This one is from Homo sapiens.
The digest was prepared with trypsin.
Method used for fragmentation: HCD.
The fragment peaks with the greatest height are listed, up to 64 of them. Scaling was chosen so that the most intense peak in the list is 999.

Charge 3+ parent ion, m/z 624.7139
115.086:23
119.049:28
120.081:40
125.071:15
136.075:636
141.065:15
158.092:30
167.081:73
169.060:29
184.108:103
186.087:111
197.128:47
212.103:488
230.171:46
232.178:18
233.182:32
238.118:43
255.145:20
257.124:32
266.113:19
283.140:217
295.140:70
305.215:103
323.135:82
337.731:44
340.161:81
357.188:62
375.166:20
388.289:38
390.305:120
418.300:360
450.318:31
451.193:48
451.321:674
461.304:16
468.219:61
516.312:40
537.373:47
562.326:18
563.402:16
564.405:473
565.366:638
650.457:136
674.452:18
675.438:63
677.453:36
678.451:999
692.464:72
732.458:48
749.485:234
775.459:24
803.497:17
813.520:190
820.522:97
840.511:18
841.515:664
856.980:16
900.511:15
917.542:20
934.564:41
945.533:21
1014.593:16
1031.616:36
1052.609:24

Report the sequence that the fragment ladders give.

Neutral precursor mass: 1871.120 Da, from m/z 624.7139 at charge 3+.

In the y series, reading runs from the C-terminus and begins at water plus a proton (19.018):
y1 451.321: +432.303 = K(+304.21)
y2 564.405: +113.084 = L/I
y3 692.464: +128.059 = Q
y4 749.485: +57.021 = G
y5 820.522: +71.037 = A
y6 934.564: +114.042 = N
y7 1031.616: +97.052 = P
Whole peptide (MH+) minus the last y ion: 840.51 = a gap, left open

b series, N-terminal residue first, counted from a proton (1.007):
b1 418.300: +417.293 = L/I with the terminal +304.21
b2 565.366: +147.066 = F
b3 678.451: +113.085 = L/I
b4 841.515: +163.064 = Y
b6 1052.609: +211.094 = a gap, perhaps N + P

The matching peptide is (+304.21)-IFLYPNAGQLK(+304.21); 1871.117 Da is its calculated mass. The steps do not tell L from I, so the letters chosen there are not shown by the ladders.

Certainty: secure, 99%
Annotated peaks: 678.451 b3; 451.321 y1; 841.515 b4; 565.366 b2; 136.075 imm Y; 212.103 PN internal; 564.405 y2; 418.300 b1; 749.485 y4; 283.140 PNA internal; 813.520 a4; 650.457 a3; 390.305 a1; 186.087 NA internal; 184.108 PN-28 internal; 305.215 tag ion; 820.522 y5; 340.161 PNAG internal; 692.464 y3; 675.438 y3-17; 468.219 PNAGQ internal; 732.458 y4-17; 537.373 a2; 934.564 y6; 516.312 y7^2; 120.081 imm F; 1031.616 y7; 257.124 AGQ internal; 158.092 NA-28 internal; 1052.609 b6; 917.542 y6-17; 375.166 YPN internal; 674.452 y3-18; 803.497 y5-17; 1014.593 y7-17